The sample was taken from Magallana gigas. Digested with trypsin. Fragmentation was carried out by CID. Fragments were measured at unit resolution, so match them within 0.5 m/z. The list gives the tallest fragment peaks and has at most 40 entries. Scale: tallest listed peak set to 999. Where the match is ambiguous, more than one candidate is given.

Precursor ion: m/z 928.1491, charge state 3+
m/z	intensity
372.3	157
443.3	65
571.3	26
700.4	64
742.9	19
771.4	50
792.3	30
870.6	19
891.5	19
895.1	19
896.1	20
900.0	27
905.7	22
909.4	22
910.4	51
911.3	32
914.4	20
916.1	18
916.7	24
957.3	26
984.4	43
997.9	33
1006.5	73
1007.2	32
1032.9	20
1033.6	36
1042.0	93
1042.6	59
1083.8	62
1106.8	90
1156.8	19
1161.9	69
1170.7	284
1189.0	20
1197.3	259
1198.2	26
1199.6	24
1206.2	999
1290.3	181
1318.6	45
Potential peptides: {"GLATDNKEQTVVVEVSQNVAEQAPAGK": "99%"}
Formula: C117H196N34O44
Calculated monoisotopic mass: 2781.4145 Da
Precursor mass error: +4.0 ppm
Matched intensity: 77%
Bond coverage: 9 of 26
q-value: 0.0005
Precursor neutral mass: 2781.425 Da
Order not fixed by the main ion series: G1-V15, S16-Q17, A20-E21, P24-A25
Annotated peaks:
m/z 372.3: y4
m/z 443.3: y5
m/z 571.3: y6
m/z 771.4: y8
m/z 984.4: y10
m/z 1199.6: y12
m/z 792.3: b15^2+
m/z 900.0: b17^2+
m/z 957.3: b18^2+
m/z 1006.5: b19^2+
m/z 1106.8: b21^2+
m/z 1170.7: b22^2+
m/z 1206.2: b23^2+
m/z 1290.3: b25^2+
m/z 1318.6: b26^2+
m/z 1197.3: b23-18^2+
m/z 1042.0: y20^2+ or b20^2+